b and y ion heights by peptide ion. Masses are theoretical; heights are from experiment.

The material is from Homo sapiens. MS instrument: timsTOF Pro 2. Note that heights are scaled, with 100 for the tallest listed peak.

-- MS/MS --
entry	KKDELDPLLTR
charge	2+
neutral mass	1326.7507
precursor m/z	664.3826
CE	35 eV
276.167|44 = y2+
372.224|68 = b3+
599.388|100 = y5+
614.351|10 = b5+
714.414|36 = y6+
729.378|35 = b6+
827.499|20 = y7+
939.515|35 = b8+
956.541|32 = y8+
1071.568|46 = y9+
1153.646|30 = b10+

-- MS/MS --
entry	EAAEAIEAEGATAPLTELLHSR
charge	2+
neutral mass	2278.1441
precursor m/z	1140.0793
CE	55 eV
472.204|97 = b5+
585.288|44 = b6+
625.378|52 = y5+
714.330|53 = b7+
785.368|76 = b8+
914.410|21 = b9+
1042.469|74 = b11+
1065.605|100 = y9+
1136.642|18 = y10+
1237.690|10 = y11+
1365.749|42 = y13+
1565.828|47 = y15+

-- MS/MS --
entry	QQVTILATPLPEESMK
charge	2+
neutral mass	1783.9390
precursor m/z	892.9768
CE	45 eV
257.124|22 = b2+
356.193|35 = b3+
365.185|16 = y3+
457.241|20 = b4+
494.228|32 = y4+
570.325|46 = b5+
623.271|16 = y5+
683.409|69 = b6+
720.323|93 = y6+
754.446|22 = b7+
833.407|28 = y7+
855.493|28 = b8+
930.460|100 = y8+
1031.508|38 = y9+
1065.630|21 = b10+
1102.545|71 = y10+
1215.629|41 = y11+
1328.713|15 = y12+
1429.761|22 = y13+
1528.829|5 = y14+

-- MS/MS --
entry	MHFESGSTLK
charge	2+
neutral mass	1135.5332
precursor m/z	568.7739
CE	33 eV
260.197|16 = y2+
269.107|30 = b2+
361.245|6 = y3+
416.175|40 = b3+
448.277|11 = y4+
505.298|9 = y5+
545.218|20 = b4+
592.330|43 = y6+
632.250|11 = b5+
689.271|11 = b6+
721.373|56 = y7+
776.303|19 = b7+
868.441|100 = y8+
877.351|14 = b8+
990.435|9 = b9+
1005.500|9 = y9+

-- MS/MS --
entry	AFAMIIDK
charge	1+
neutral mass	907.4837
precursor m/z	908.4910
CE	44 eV
290.150|54 = b3+
375.224|54 = y3+
421.190|87 = b4+
488.308|88 = y4+
534.274|100 = b5+
619.348|69 = y5+
647.359|52 = b6+
690.385|75 = y6+
762.385|61 = b7+

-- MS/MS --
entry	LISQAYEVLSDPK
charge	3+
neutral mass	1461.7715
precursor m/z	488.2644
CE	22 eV
227.175|13 = b2+
314.207|11 = b3+
575.293|11 = y10++
618.809|100 = y11++
658.377|12 = y6+
675.351|14 = y12++
676.366|34 = b6+
787.420|7 = y7+
1236.611|10 = y11+

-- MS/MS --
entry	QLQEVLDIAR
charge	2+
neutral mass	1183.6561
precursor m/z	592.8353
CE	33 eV
242.150|61 = b2+
359.240|76 = y3+
370.208|68 = b3+
474.267|54 = y4+
587.351|47 = y5+
686.420|52 = y6+
815.462|48 = y7+
943.521|100 = y8+

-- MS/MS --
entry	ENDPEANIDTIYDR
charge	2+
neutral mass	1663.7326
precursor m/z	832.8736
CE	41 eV
359.120|69 = b3+
453.209|90 = y3+
566.293|61 = y4+
656.252|42 = b6+
667.341|71 = y5+
770.295|33 = b7+
782.368|65 = y6+
883.379|42 = b8+
895.452|100 = y7+
1009.495|24 = y8+
1080.532|64 = y9+
1209.575|33 = y10+
1306.627|25 = y11+
1421.654|26 = y12+

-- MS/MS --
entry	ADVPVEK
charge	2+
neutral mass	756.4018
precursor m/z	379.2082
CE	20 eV
276.155|8 = y2+
375.224|45 = y3+
383.193|40 = b4+
472.277|9 = y4+
482.261|10 = b5+
571.345|100 = y5+
611.304|5 = b6+